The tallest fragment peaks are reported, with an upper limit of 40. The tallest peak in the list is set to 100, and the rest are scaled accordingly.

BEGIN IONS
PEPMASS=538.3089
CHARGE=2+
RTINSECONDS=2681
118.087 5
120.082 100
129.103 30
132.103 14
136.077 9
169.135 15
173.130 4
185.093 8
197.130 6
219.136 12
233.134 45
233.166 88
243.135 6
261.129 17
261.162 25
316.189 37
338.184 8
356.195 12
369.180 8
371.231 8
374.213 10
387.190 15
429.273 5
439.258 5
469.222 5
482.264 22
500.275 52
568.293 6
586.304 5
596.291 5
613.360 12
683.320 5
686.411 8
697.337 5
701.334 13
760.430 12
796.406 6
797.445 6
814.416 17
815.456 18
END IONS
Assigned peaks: [(120.082, "imm F"), (233.166, "a2"), (500.275, "internal-LEEK"), (316.189, "y3"), (261.162, "b2"), (815.456, "y7"), (387.190, "internal-EEK"), (132.103, "y1"), (219.136, "y2"), (760.430, "b6"), (369.180, "internal-EEK-H2O"), (185.093, "internal-PS"), (371.231, "internal-EKI"), (686.411, "y6"), (797.445, "y7-H2O"), (243.135, "internal-LE"), (429.273, "y4")]
Call: FLEEKIPSI (high)
Formula: C51H82N10O15 | Theoretical neutral mass: 1074.5961 Da | Error: +6.6 ppm | Matched intensity: 61% | From protein: Elongation factor G, mitochondrial (GFM1, Q96RP9) | Protein positions: 268-276 | Taxon: Homo sapiens | Neutral mass: 1074.603 Da

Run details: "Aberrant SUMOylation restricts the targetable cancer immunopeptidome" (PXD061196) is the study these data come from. The biological source of the sample is Homo sapiens. Sample details: strain: Karpas-1106P; material: cells (cell line); health: primary mediastinal large B-cell lymphoma; extract: HLA class-I bound peptides (W6/32 immunopurification). Sample preparation did not include digestion with a protease. Fragmentation: HCD; instrument: Q Exactive.